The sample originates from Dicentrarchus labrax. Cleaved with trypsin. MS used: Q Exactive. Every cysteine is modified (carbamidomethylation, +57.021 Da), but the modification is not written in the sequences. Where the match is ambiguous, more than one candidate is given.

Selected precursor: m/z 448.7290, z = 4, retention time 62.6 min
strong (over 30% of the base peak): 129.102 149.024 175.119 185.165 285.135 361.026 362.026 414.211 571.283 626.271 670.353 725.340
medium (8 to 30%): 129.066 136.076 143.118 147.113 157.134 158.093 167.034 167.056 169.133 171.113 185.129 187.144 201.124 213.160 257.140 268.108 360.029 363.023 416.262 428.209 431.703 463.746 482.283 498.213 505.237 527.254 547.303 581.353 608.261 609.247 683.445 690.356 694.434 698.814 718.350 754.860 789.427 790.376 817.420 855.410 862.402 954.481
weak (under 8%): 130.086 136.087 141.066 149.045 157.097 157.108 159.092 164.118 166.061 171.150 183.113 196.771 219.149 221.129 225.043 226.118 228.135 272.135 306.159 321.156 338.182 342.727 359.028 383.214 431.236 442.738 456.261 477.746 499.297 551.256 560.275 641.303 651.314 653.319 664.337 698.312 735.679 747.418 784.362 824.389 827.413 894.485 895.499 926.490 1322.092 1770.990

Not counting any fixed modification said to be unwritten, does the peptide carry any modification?
None.

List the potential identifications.
IVALDRDFHVQCYR (confidence 99%)

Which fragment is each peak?
immonium Y at 136.076, y1-H2O at 157.108, y1-NH3 at 158.093, y1 at 175.119, a2 at 185.165, b2 at 213.160, y2-NH3 at 321.156, y2 at 338.182, b7-H2O++ at 383.214, y6++ at 431.703, y3 at 498.213, y7++ at 505.237, y12+++ at 527.254, y13+++ at 560.275, y4-H2O at 608.261, y4-NH3 at 609.247, y4 at 626.271, y10++ at 698.312, y10++ M+1 at 698.814, y5 at 725.340, y11++ at 754.860, y12++ at 790.376, y6 at 862.402

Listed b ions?
b2.

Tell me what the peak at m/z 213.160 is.
You are looking at b2 at m/z 213.160, which corresponds to the first 2 residues (IV), charge 1+.